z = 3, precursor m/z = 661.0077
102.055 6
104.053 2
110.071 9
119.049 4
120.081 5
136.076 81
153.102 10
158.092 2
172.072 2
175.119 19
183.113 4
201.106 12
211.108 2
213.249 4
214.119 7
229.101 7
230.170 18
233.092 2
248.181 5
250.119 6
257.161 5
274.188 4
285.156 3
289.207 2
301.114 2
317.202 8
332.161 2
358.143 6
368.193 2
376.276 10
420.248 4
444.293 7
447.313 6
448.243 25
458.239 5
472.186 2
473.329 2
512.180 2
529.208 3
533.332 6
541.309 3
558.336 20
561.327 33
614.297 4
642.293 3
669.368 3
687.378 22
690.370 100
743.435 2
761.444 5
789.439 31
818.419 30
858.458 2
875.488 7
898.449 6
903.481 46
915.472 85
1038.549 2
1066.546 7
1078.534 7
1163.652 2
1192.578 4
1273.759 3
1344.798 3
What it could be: {"[TMT6plex]-SMLEVNYPMENGIVR": 0.99}
Molecular formula: C83[13C]4H142N21[15N]O26S2 | Precursor error: +0.1 ppm | Explained intensity: 87% | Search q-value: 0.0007 | Taxon: Homo sapiens | Precursor neutral mass: 1980.001 Da
Annotated peaks: immonium E (102.055), immonium M (104.053), immonium Y (136.076), y1-NH3 (158.092), internal-NG (172.072), y1 (175.119), internal-PM-CO (201.106), internal-VN (214.119), internal-PM (229.101), tag ion (230.170), y2-NH3 (257.161), y2 (274.188), internal-NGI (285.156), a1 (289.207), internal-ENG (301.114), b1 (317.202), internal-PME (358.143), a2 (420.248), y4 (444.293), b2 (448.243), y8++ (458.239), internal-PMEN (472.186), internal-PMENG (529.208), a3 (533.332), y5-NH3 (541.309), y5 (558.336), b3 (561.327), internal-PMENGI (642.293), y6-H2O (669.368), y6 (687.378), b4 (690.370), a5 (761.444), b5 (789.439), y7 (818.419), a6 (875.488), y8-NH3 (898.449), b6 (903.481), y8 (915.472), a7 (1038.549), b7 (1066.546), y9 (1078.534), y10 (1192.578)

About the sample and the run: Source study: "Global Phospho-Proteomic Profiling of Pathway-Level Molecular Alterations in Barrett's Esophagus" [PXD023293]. Sample from Homo sapiens. Protease for the digest: trypsin. The peptides were measured on Q Exactive HF-X. These are deconvoluted peaks, so an ion of higher charge, the precursor included, can appear at its 1+ m/z.